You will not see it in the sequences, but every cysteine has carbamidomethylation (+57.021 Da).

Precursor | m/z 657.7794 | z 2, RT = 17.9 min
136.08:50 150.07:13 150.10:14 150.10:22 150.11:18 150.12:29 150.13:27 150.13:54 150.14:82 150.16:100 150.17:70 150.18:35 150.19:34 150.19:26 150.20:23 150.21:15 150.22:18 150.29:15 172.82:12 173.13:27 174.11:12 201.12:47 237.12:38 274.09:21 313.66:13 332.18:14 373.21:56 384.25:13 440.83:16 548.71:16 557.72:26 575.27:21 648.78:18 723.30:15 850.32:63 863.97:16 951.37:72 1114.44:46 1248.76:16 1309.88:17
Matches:
  VTYTCDSDPEK 0.99
Mods: only the fixed ones
Elemental formula: C54H83N13O23S
Matched intensity: 36%
Backbone bonds with an ion: 5 of 10
Species: Equus caballus
Neutral mass: 1313.544 Da
Order taken from the database: V1-T2, C5-D6, S7-D8, P9-K11
Assigned peaks: {"373.21": "y3 +PEK", "575.27": "y5 +SD", "850.32": "y7 +CD", "951.37": "y8 +T", "1114.44": "y9 +Y", "557.72": "y9++", "201.12": "b2 +VT", "548.71": "y9-H2O++", "173.13": "a2", "648.78": "p-H2O++", "136.08": "Imm-Y"}

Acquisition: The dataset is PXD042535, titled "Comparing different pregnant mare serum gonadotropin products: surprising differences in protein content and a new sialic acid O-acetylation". The sample was prepared from Equus caballus. The study compares the protein composition and the site-specific N-glycosylation of four commercial pregnant mare serum gonadotropin (equine chorionic gonadotropin) products by proteomics. Each product is one run, analysed for protein identification and glycopeptides. Recorded for this sample: material: pregnant mare serum gonadotropin product; product: company C. Proteolytic enzyme: trypsin. The mass spectrometer used for acquisition was Q Exactive.